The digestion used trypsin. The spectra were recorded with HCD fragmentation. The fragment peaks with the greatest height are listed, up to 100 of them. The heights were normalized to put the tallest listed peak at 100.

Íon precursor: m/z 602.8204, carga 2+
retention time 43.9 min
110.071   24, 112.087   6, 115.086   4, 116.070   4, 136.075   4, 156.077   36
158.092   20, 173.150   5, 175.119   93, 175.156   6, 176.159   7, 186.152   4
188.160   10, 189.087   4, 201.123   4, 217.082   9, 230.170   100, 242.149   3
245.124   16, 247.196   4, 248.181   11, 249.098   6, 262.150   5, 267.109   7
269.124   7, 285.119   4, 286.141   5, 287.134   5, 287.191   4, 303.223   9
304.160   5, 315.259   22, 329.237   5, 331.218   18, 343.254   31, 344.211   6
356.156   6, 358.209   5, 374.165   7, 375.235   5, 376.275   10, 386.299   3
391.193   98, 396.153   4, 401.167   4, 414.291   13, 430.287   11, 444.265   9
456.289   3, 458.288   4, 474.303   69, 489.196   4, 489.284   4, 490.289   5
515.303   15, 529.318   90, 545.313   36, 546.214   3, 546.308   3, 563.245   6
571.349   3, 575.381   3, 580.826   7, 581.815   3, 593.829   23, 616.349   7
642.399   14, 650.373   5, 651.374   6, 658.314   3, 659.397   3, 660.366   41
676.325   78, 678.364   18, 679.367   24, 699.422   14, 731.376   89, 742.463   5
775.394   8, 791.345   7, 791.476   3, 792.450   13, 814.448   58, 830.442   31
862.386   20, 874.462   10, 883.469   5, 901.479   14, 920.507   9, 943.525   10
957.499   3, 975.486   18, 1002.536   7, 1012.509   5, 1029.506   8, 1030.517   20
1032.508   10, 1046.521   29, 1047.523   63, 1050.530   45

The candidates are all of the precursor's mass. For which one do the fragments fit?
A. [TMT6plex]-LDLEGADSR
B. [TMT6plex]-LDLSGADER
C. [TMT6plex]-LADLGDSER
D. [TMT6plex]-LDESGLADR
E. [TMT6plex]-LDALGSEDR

Option: C; peptide: [TMT6plex]-LADLGDSER. Matched b and y ions stand at 6 for A, 7 for B, 15 for C, 6 for D and 10 for E.

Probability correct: 99%
Fragment annotation: {"imm R-NH3": 112.087, "y1-NH3": 158.092, "y1": 175.119, "whole tag": 230.170, "int(DLG)": 286.141, "y2-NH3": 287.134, "y2": 304.160, "a1": 315.259, "b1": 343.254, "y3-NH3": 374.165, "a2": 386.299, "y3": 391.193, "int(DLGD)": 401.167, "b2": 414.291, "y4-NH3": 489.196, "b3": 529.318, "y5-NH3": 546.214, "y5": 563.245, "b4": 642.399, "y6-H2O": 658.314, "y6": 676.325, "b5": 699.422, "y7": 791.345, "b6": 814.448, "y8": 862.386, "b7-H2O": 883.469, "b7": 901.479, "b8-H2O": 1012.509, "b8": 1030.517}